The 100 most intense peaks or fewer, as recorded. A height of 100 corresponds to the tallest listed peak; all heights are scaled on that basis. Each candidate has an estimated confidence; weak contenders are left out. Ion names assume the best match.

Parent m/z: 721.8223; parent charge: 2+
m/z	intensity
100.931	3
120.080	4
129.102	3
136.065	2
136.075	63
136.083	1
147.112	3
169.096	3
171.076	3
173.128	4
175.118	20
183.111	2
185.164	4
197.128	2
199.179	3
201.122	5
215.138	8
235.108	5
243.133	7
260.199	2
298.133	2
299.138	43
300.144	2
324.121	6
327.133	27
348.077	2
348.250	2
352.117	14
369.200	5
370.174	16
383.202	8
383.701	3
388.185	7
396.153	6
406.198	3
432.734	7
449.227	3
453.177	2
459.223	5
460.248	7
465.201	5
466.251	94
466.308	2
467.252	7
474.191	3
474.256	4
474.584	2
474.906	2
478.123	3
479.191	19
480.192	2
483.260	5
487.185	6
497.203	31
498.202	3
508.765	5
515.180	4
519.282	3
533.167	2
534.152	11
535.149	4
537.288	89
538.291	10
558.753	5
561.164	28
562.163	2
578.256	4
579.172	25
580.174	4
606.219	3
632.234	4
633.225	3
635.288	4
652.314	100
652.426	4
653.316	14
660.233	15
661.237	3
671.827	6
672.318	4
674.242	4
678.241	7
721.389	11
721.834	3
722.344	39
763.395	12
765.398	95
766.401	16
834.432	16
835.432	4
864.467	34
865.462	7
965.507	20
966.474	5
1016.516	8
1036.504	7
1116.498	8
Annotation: y6 652.31 | y7 765.40 | y4 466.25 | y5 537.29 | immonium Y 136.08 | a2 299.14 | y8 864.47 | b4-H2O 561.16 | b2 327.13 | b4 579.17 | y1 175.12 | y9 965.51 | y7 isotope 766.40 | b5-H2O 660.23 | internal-C(+47.98)TV 352.12 | y6 isotope 653.32 | y5 isotope 538.29 | y7²⁺ 383.20 | y10 1116.50 | y4 isotope 467.25 | b5 678.24 | y8²⁺ 432.73 | y10²⁺ 558.75 | y9²⁺ 483.26 | internal-TV 201.12 | y3 369.20 | internal-C(+47.98)TVI 465.20 | b4 isotope 580.17 | internal-YC(+47.98)TV 515.18 | y9-H2O²⁺ 474.26 | y6-NH3 635.29 | internal-TV-CO 173.13 | y4-NH3 449.23 | b3 478.12 | internal-AP 169.10 | b5-H2O isotope 661.24 | y7²⁺ isotope 383.70 | internal-TV-H2O 183.11 | a2 isotope 300.14 | b4-H2O isotope 562.16
Candidate peptides:
* YYC(+47.98)TVIDAPGHR - 0.90
Modified residues: trioxidation on C3
Elemental formula: C62H91N17O21S
Precursor mass error: +0.3 ppm
Explained intensity: 70%
Backbone bonds with an ion: 9 of 11
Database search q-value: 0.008
Neutral mass: 1441.630 Da
Stretches of unproven order: G10-H11

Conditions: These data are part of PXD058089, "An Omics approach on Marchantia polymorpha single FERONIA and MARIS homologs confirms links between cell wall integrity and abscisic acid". Species sampled: Marchantia polymorpha. Recorded for this sample: run type: fraction series; material: thallus with rhizoids; pooled conditions: Tak-1, Tak-2, Mpfer-1, Mpmri-1; extract: strong cation exchange fractionation; fraction: SCX fraction 6. Proteins were digested with trypsin. The mass spectrometer used was Q Exactive Plus, with HCD as the fragmentation method.